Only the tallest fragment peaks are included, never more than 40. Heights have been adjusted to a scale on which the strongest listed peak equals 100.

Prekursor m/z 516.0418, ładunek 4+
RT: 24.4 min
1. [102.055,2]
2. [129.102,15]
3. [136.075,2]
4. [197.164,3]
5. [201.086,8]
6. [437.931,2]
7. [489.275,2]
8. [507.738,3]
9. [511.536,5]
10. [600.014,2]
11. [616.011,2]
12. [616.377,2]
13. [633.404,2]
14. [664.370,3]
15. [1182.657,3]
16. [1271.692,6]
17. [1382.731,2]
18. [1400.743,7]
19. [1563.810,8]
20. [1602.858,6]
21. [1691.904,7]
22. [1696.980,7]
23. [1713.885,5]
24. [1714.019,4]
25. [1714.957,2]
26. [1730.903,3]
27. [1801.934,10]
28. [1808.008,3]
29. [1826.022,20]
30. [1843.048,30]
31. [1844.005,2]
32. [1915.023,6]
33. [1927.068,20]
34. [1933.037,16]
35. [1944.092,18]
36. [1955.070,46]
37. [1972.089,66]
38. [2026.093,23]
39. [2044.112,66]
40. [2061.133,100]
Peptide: KIQKYELQKARKAQEEA, 99%
PTMs: none
Calculated monoisotopic mass: 2060.1378 Da
Precursor mass error: +0.1 ppm
Explained intensity: 68%
Bond coverage: 8 of 16
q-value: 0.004
Stretches of unproven order: I2-Q3, L7-Q14
Matched peaks:
102.055,imm E
136.075,imm Y
201.086,y2-H2O
511.536,precursor-H2O++++
1271.692,y11
1382.731,y12-H2O
1400.743,y12
1563.810,y13
1691.904,y14
1696.980,b14-NH3
1714.019,b14
1801.934,y15-H2O
1826.022,b15-NH3
1843.048,b15
1915.023,y16-H2O
1933.037,y16
1944.092,a16
1955.070,b16-NH3
1972.089,b16
2061.133,precursor

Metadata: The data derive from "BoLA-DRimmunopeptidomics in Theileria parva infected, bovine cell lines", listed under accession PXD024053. Species of origin: Bos taurus. Was there a digestion step? No, the peptides were measured without protease treatment.